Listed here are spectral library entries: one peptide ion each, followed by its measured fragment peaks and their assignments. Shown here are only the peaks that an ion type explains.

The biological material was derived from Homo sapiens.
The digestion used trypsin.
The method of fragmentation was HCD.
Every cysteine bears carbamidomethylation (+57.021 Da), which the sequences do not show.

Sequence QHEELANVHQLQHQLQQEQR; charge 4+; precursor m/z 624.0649
101.072/238 a1;110.072/935 immonium H;175.119/210 y1;214.119/317 internal NV;248.115/186 b2-H2O
249.099/537 b2-NH3;266.126/173 b2;303.178/292 y2;378.141/124 b3-NH3;432.221/124 y3
456.240/144 y7-H2O(2+);507.184/169 b4-NH3;522.262/224 b13(3+);524.939/141 y12(3+);533.773/153 y8(2+)
560.279/300 y4;619.562/443 p-H2O(4+);619.811/999 p-NH3(4+);620.061/840 p-NH3(4+) iso1;688.338/481 y5
705.349/127 b12-H2O(2+);705.847/202 b12-NH3(2+);709.864/236 y11-NH3(2+);718.378/119 y11(2+);774.378/133 b13-NH3(2+)
786.904/317 y12(2+);787.406/346 y12(2+) iso1;801.422/647 y6;804.357/128 b7-H2O;929.480/283 y7
Probability correct: 0.99

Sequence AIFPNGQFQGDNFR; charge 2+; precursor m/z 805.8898
101.071/63 immonium Q;120.081/999 immonium F;157.134/515 a2;175.119/174 y1;184.108/62 internal PN-CO
185.129/650 b2;212.103/309 internal PN;217.134/70 internal FP-CO;245.129/71 internal FP;269.125/153 internal PNG
322.188/61 y2;332.197/64 b3;397.183/151 internal PNGQ;436.231/310 y3;544.252/100 internal PNGQF
608.279/450 y5;631.289/123 y11-H2O(2+);631.784/295 y11-NH3(2+);640.295/958 y11(2+);705.316/162 y12-NH3(2+)
713.829/443 y12(2+);719.315/59 y6-NH3;736.337/335 y6;883.407/524 y7;1011.466/127 y8
1068.486/423 y9;1182.530/333 y10;1262.560/93 y11-NH3;1279.583/994 y11;1426.648/101 y12
Probability correct: 0.99

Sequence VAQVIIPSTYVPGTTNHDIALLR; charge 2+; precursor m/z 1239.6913
101.071/70 immonium Q;171.113/28 b2;175.119/16 y1;200.102/31 internal AQ;213.159/94 internal VI
228.134/27 internal QV;271.177/17 a3;299.171/411 b3;326.242/30 internal VII;341.219/33 internal QVI
370.244/65 a4;384.262/31 y3-NH3;398.240/423 b4;412.255/210 internal AQVI;449.205/51 internal PSTY
472.322/17 y4;483.329/101 a5;494.298/34 b5-NH3;511.324/324 b5;548.271/27 internal PSTYV
585.408/98 y5;624.406/75 b6;654.360/26 y12(2+);927.989/55 y17(2+);984.540/16 y18(2+)
1052.591/17 y9;1290.693/20 y12-NH3;1307.707/480 y12;1406.762/83 y13;1569.829/27 y14
1670.906/22 y15;1757.919/60 y16;1837.927/53 y17-NH3;1854.980/999 y17;1968.044/99 y18
2081.145/22 y19
Probability correct: 0.99

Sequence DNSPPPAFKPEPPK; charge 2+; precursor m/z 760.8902
129.103/41 y1-H2O;147.113/63 y1;157.097/34 internal SP-CO;185.092/70 internal SP;195.113/70 internal PP
212.067/29 b2-H2O;230.078/198 b2;244.166/174 y2;289.114/38 a3;299.099/218 b3-H2O
300.084/24 b3-NH3;317.110/129 b3;341.219/380 y3;396.153/34 b4-H2O;505.789/133 y9(2+)
511.216/26 b5;541.313/22 internal PPAFK;554.314/574 y10(2+);567.314/72 y5;593.837/23 y11-H2O(2+)
602.840/999 y11(2+);638.370/30 internal PPPAFK;646.355/85 y12(2+);646.856/88 y12(2+) iso1;695.412/23 y6
752.376/30 p-NH3(2+);842.473/27 y7;1010.568/293 y9;1107.624/436 y10;1180.568/60 b11
1204.676/196 y11
Probability correct: 0.99

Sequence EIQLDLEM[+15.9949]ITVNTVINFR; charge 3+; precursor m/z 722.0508
101.071/253 immonium Q;173.129/163 internal TV-CO;201.124/177 internal TV;215.140/557 a2;225.124/193 b2-H2O
243.135/229 b2;353.184/547 b3-H2O;371.193/263 b3;390.170/86 internal LEM[+15.9949];436.235/195 y3
484.282/90 b4;491.218/85 internal EM[+15.9949]IT;505.201/178 internal DLEM[+15.9949];549.316/434 y4;599.311/193 b5
648.388/213 y5;749.441/444 y6;841.442/166 b7;845.480/144 y7-H2O;846.457/203 y7-NH3
863.476/999 y7;962.538/422 y8;1046.575/154 y9-NH3;1063.589/329 y9
Probability correct: 0.99